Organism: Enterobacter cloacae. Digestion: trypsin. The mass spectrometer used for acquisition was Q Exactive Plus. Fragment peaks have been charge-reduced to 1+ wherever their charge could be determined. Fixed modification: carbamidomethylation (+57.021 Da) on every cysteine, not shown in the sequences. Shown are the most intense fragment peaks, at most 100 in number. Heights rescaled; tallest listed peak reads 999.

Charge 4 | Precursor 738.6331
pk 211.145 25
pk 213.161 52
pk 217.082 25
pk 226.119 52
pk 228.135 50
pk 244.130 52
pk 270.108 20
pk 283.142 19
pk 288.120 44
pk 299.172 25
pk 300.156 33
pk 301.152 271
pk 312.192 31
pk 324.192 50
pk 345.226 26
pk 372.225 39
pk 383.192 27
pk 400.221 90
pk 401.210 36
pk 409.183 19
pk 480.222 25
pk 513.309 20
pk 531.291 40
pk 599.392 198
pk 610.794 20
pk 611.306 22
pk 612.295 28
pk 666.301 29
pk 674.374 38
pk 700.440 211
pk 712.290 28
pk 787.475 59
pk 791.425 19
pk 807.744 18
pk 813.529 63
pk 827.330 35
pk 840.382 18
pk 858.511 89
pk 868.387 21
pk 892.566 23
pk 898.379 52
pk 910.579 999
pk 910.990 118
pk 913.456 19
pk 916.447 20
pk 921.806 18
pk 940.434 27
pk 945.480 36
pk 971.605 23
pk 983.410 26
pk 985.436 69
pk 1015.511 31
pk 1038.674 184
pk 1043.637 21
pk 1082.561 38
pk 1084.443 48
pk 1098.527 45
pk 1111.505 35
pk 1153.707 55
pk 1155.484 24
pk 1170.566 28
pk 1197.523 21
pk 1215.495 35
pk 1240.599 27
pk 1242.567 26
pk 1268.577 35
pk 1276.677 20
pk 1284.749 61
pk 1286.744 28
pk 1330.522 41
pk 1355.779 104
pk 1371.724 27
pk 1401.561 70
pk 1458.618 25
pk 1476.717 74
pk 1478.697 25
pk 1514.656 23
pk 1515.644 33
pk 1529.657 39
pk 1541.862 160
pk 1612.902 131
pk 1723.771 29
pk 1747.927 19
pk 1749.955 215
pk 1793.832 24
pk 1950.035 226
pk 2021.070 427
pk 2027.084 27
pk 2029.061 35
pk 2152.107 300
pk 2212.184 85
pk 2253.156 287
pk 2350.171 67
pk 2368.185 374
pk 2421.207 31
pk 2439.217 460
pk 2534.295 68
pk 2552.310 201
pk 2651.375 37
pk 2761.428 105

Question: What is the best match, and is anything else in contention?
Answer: TAQVLADTMAEAHAWAMDKPITPTLIR (confidence 99%)

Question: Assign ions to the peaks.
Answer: 599.392 (y5) | 700.440 (y6) | 813.529 (y7) | 910.579 (y8) | 1038.674 (y9) | 1153.707 (y10) | 1284.749 (y11) | 1355.779 (y12) | 1541.862 (y13) | 1612.902 (y14) | 1749.955 (y15) | 910.990 (y16^2+) | 1950.035 (y17) | 2021.070 (y18) | 2152.107 (y19) | 2253.156 (y20) | 2368.185 (y21) | 2439.217 (y22) | 2552.310 (y23) | 1276.677 (y23^2+) | 2651.375 (y24) | 301.152 (b3) | 400.221 (b4) | 513.309 (b5) | 892.566 (y8-H2O) | 2350.171 (y21-H2O) | 2421.207 (y22-H2O) | 2534.295 (y23-H2O) | 2761.428 (y25-H2O) | 283.142 (b3-H2O) | 383.192 (b4-NH3) | 913.456 (b9-H2O) | 372.225 (a4) | 211.145 (internal-PI) | 213.161 (internal-VL) | 217.082 (internal-DT) | 228.135 (internal-QV) | 244.130 (internal-DK) | 270.108 (internal-ADT-H2O) | 288.120 (internal-ADT) | 299.172 (internal-AQV) | 300.156 (internal-LAD) | 312.192 (internal-PIT) | 409.183 (internal-AEAH)

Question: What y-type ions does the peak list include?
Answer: y5, y6, y7, y8, y9, y10, y11, y12, y13, y14, y15, y16, y17, y18, y19, y20, y21, y22, y23 and y24.

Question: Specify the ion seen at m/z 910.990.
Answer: m/z 910.990: y16^2+, the last 16 residues (AHAWAMDKPITPTLIR), charge 2+.

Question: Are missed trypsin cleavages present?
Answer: Missed sites: 0.

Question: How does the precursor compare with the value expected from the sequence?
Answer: Taking 738.6334 as the calculated m/z, the error equals -0.4 ppm.